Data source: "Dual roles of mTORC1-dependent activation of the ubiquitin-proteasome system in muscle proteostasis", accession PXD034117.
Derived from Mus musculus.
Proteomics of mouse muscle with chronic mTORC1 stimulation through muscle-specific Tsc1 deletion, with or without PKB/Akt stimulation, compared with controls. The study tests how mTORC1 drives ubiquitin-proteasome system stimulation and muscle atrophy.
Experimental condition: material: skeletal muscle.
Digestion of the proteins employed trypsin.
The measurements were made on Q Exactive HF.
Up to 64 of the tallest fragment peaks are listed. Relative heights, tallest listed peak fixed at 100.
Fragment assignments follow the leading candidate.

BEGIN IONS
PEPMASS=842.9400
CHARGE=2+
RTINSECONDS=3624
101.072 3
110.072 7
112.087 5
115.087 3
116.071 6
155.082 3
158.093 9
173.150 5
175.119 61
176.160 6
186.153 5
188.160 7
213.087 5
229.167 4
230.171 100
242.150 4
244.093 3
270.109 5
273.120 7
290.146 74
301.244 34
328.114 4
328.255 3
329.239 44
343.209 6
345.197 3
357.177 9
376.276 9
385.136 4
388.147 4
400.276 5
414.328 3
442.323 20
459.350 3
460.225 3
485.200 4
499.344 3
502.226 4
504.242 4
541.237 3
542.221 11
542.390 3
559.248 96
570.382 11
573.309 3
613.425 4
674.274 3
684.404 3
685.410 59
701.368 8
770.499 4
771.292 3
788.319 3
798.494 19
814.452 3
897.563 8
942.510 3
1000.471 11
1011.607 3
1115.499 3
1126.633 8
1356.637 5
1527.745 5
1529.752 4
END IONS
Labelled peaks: 175.12 y1 | 290.15 y2 | 502.23 y4 | 559.25 y5 | 674.27 y6 | 788.32 y7 | 1000.47 y9 | 1115.50 y10 | 1356.64 y12 | 329.24 b1 | 442.32 b2 | 570.38 b3 | 685.41 b4 | 798.49 b5 | 897.56 b6 | 1011.61 b7 | 1126.63 b8 | 158.09 y1-NH3 | 273.12 y2-NH3 | 388.15 y3-NH3 | 485.20 y4-NH3 | 541.24 y5-H2O | 542.22 y5-NH3 | 771.29 y7-NH3 | 301.24 a1 | 414.33 a2 | 542.39 a3 | 770.50 a5 | 155.08 int. GP | 213.09 int. PD | 242.15 int. LQ | 244.09 int. QD | 270.11 int. DGP | 328.11 int. PDD | 357.18 int. LQD | 385.14 int. DGPD | 101.07 immonium Q | 112.09 immonium R-NH3 | 230.17 cleaved tag
First choice: [+229.1629]-VLQDLVNDGPDDR
Reliability: 99%
Calculated monoisotopic mass: 1683.8631 Da
Bonds covered: 11 of 12
Protein: PDZ and LIM domain protein 3 (Pdlim3, O70209)
Precursor neutral mass: 1683.865 Da
Order not shown by the fragments: P10-D11